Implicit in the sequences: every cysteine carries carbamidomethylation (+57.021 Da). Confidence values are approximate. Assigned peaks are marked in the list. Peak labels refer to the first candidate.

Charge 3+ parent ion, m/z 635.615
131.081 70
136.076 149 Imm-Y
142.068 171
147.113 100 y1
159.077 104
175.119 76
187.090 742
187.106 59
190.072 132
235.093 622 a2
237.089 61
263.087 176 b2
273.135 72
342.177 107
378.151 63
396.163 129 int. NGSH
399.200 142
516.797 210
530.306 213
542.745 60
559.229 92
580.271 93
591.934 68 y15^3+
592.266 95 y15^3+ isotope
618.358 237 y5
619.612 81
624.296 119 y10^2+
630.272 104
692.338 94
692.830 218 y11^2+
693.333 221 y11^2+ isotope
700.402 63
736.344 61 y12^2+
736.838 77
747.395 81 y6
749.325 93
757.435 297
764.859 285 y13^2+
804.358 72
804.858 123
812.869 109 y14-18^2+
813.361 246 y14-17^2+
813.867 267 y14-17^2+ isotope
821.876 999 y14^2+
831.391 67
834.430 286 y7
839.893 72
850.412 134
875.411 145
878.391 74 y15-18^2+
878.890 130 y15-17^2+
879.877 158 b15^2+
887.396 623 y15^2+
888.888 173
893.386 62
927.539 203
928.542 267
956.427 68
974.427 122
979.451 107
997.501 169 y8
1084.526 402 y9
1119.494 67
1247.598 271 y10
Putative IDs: {"MMNGSHYSYSESRVEK": 0.99}
PTMs: none | Share of listed intensity explained: 56% | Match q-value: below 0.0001 | Source protein: Parkinson disease protein 7 homolog (Park7, Q99LX0) | Residues whose order the peaks leave open: S12-E15

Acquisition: Organism: Mus musculus. Experimental condition: material: retina; genotype: Pde6b rd10 homozygous; health: retinitis pigmentosa model; time: postnatal day 38; setting: dark rearing to postnatal day 28, then cyclic light rearing for 9 days; sex: male. Proteins were subjected to digestion with trypsin. The instrument was Q Exactive, and the fragmentation method was HCD.